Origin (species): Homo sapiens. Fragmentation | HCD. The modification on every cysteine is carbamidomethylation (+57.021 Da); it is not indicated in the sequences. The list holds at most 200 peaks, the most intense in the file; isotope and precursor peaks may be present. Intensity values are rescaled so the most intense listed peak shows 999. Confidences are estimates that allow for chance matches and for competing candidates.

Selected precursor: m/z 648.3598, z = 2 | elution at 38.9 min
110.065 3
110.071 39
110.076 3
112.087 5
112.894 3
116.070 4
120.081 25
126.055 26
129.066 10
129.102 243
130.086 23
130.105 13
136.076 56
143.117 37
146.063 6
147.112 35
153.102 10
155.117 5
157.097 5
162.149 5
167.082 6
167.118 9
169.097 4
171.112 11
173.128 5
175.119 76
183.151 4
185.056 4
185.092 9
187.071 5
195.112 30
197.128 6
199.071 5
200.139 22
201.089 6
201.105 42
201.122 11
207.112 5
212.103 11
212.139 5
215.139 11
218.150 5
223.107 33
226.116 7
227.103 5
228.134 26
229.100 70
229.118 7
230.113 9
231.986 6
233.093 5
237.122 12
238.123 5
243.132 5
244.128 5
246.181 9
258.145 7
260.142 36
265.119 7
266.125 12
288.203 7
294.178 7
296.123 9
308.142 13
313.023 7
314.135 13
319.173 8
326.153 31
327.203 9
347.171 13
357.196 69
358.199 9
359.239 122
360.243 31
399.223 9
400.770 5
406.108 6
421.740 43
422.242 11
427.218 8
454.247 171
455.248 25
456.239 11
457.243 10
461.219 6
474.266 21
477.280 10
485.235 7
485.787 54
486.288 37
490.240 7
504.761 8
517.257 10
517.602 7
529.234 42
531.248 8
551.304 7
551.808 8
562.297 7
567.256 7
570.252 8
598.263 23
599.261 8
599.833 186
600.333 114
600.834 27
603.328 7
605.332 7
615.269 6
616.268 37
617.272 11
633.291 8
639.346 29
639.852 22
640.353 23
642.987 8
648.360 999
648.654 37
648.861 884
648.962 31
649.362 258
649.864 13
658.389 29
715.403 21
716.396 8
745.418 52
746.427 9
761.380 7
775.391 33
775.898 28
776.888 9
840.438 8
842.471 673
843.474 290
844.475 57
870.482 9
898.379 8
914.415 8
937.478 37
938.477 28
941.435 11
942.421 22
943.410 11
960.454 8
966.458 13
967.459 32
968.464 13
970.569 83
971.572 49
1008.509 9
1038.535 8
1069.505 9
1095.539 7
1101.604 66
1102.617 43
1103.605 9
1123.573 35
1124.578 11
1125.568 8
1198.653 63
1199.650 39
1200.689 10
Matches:
1) PPMKPSALDAIR: firm
Theoretical neutral mass: 1294.7067 Da
Mass error: -1.3 ppm
Explained intensity: 74%
Organism: Homo sapiens
Order not fixed by the main ion series: A7-L8
Explained peaks: 112.087 [imm R-NH3], 157.097 [int PS-CO], 167.082 [int PS-H2O], 167.118 [a2+], 175.119 [y1+], 185.092 [int PS], 187.071 [int DA], 195.112 [b2+], 201.105 [int PM-CO], 201.122 [int LD-CO], 229.100 [int PM], 229.118 [int LD], 260.142 [int MK], 288.203 [y2+], 308.142 [b3-H2O+], 326.153 [b3+], 357.196 [int PMK], 358.199 [int PMK iso1], 359.239 [y3+], 360.243 [y3+ iso1], 421.740 [y8++], 422.242 [y8++ iso1], 454.247 [b4+], 455.248 [b4+ iso1], 474.266 [y4+], 485.787 [y9++], 486.288 [y9++ iso1], 504.761 [b10++], 551.304 [b5+], 599.833 [y11++], 600.333 [y11++ iso1], 600.834 [y11++ iso2], 648.360 [prec++], 648.861 [prec++ iso1], 649.362 [prec++ iso2], 649.864 [prec++ iso3], 658.389 [y6+], 745.418 [y7+], 746.427 [y7+ iso1], 842.471 [y8+], 843.474 [y8+ iso1], 844.475 [y8+ iso2], 937.478 [b9+], 938.477 [b9+ iso1], 970.569 [y9+], 971.572 [y9+ iso1], 1008.509 [b10+], 1101.604 [y10+], 1198.653 [y11+], 1199.650 [y11+ iso1]